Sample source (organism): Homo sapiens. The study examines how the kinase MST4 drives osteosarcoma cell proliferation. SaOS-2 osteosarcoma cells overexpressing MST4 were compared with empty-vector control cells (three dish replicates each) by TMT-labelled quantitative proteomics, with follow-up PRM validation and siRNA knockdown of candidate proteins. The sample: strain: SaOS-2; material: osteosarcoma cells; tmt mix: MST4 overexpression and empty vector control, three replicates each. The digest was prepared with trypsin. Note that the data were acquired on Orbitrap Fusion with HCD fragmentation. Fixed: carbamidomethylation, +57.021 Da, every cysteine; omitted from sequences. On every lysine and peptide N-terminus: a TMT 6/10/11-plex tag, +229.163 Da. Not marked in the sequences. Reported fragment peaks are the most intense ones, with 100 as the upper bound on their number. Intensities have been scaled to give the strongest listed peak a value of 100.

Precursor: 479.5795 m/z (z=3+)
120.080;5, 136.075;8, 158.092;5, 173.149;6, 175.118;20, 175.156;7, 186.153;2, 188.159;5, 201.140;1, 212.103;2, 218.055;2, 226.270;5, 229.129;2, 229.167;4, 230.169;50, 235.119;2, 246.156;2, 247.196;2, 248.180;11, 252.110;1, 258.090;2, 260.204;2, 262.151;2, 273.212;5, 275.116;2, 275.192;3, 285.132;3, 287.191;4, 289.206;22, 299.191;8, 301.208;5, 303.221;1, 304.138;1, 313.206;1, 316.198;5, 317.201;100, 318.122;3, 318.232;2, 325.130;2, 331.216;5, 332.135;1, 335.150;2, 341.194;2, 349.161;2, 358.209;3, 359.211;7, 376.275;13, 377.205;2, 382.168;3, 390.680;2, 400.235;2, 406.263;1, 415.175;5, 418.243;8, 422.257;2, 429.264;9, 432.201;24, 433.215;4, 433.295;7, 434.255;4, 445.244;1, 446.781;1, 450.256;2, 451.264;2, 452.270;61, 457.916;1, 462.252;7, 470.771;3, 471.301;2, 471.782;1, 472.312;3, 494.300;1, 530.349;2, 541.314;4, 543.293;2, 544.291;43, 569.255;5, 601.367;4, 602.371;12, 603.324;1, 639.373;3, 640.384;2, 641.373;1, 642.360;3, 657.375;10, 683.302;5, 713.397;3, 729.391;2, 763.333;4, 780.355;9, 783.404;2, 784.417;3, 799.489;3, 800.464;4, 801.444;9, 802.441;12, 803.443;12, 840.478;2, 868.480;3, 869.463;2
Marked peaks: 158.092 is y1-NH3 | 175.118 is y1 | 230.169 is intact tag | 273.212 is a1 | 285.132 is y4++ | 301.208 is b1 | 318.122 is y2-NH3 | 335.150 is y2 | 349.161 is PNH internal | 382.168 is y6-NH3++ | 390.680 is y6++ | 415.175 is y3-NH3 | 429.264 is b2 | 432.201 is y3 | 544.291 is b3 | 569.255 is y4 | 657.375 is b4 | 683.302 is y5 | 763.333 is y6-NH3 | 780.355 is y6
Putative peptide: AQDLPNHPCR (prob. 99%)
PTMs: only the fixed ones
Chemical formula: C57[13C]4H98N19[15N]O18S
Intensity explained: 32%
Source protein: E3 ubiquitin-protein ligase TRIM7 (TRIM7, Q9C029)
Position in protein: 370-379
Taxon: Homo sapiens
Stretches of unproven order: none